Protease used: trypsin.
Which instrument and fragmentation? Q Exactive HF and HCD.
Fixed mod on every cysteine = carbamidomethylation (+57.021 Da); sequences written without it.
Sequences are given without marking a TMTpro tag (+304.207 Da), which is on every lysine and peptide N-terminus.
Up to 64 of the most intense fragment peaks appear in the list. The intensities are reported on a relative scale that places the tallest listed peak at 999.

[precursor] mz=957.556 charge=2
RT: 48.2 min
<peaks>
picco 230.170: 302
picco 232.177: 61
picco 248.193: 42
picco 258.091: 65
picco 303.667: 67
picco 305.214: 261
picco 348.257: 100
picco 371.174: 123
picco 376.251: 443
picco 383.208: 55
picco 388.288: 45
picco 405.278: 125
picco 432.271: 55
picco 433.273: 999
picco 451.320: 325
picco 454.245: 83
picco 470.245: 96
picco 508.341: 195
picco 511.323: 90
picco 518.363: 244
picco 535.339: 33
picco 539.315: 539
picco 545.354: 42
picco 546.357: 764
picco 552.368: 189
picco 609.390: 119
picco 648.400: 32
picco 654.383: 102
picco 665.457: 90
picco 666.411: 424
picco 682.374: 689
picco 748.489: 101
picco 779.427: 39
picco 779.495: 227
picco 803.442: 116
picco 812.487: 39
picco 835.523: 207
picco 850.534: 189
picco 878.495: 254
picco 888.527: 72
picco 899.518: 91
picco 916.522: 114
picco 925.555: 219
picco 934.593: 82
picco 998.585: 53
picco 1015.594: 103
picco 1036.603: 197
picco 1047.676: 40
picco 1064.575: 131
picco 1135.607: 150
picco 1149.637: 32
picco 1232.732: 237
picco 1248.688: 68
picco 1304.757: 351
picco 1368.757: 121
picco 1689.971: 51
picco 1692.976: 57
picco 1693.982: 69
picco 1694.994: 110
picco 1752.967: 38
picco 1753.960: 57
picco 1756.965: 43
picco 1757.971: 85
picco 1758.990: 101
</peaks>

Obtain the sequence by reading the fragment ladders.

The precursor sits at m/z 957.556 with charge 2+, so the neutral mass is 1913.097 Da.

y fragments, read from the C-terminus, starting with one water and one proton (19.018):
y1 451.320: +432.302 = K(+304.21)
y2 552.368: +101.048 = T
y3 665.457: +113.089 = L/I
y4 812.487: +147.030 = M(+15.99)
y5 899.518: +87.031 = S
y6 998.585: +99.067 = V
y 1368.757: +370.172 = an unread stretch
Subtract the last y ion from the whole peptide (MH+): 545.35 = possibly L/I + Q, after taking off the terminal +304.21

Take a proton (1.007) as the start and read the b series from the N-terminus:
b1 433.273: +432.266 = Q with the terminal +304.21
b2 546.357: +113.084 = L/I
b4 803.442: +257.085 = possibly C(+57.02) + P, or E + Q
b5 916.522: +113.080 = L/I
b6 1015.594: +99.072 = V

The steps fix QL<257.085>LVSM[+15.9949]LTK, where a mass stands for residues that they leave open. Leu and Ile weigh the same, so both are written L.

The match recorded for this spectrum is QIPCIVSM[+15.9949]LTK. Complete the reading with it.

257.085: PC[+57.0215], 257.083 by calculation
Total: 1913.098 Da calculated, 1913.097 Da from the precursor.

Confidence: 0.99
Fragment assignments: 451.32 y_1+, 552.37 y_2+, 665.46 y_3+, 812.49 y_4+, 899.52 y_5+, 998.59 y_6+, 1368.76 y_9+, 433.27 b_1+, 546.36 b_2+, 803.44 b_4+, 916.52 b_5+, 1015.59 b_6+, 535.34 y_2-NH3+, 748.49 y_4-CH4SO+, 835.52 y_5-CH4SO+, 934.59 y_6-CH4SO+, 1047.68 y_7-CH4SO+, 1304.76 y_9-CH4SO+, 405.28 a_1+, 518.36 a_2+, 888.53 a_5+, 925.56 prec-CH4SO++, 371.17 int(IPC), 470.25 int(PCIV), 305.21 tag ion